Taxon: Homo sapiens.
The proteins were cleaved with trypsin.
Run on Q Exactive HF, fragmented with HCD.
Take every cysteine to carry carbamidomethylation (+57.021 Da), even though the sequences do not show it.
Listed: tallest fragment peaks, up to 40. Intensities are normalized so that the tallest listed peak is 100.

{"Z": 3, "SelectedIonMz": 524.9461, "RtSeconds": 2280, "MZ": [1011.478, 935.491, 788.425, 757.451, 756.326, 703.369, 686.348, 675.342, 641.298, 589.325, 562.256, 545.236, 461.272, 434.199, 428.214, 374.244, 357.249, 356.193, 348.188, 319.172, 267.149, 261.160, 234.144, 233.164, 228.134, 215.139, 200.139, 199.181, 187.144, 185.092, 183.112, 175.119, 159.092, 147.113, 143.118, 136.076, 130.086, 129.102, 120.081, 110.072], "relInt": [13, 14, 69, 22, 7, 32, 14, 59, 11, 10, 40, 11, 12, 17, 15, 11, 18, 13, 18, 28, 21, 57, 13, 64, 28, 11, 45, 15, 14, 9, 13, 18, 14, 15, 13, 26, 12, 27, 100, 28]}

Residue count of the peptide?
14 amino acid residues.

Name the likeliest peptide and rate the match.
NLEAVETLNQLNSK
Confidence: 99%

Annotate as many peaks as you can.
147.113	y1+
234.144	y2+
348.188	y3+
461.272	y4+
589.325	y5+
703.369	y6+
228.134	b2+
428.214	b4+
129.102	y1-H2O+
130.086	y1-NH3+
686.348	y6-NH3+
200.139	a2+
356.193	internal LNQ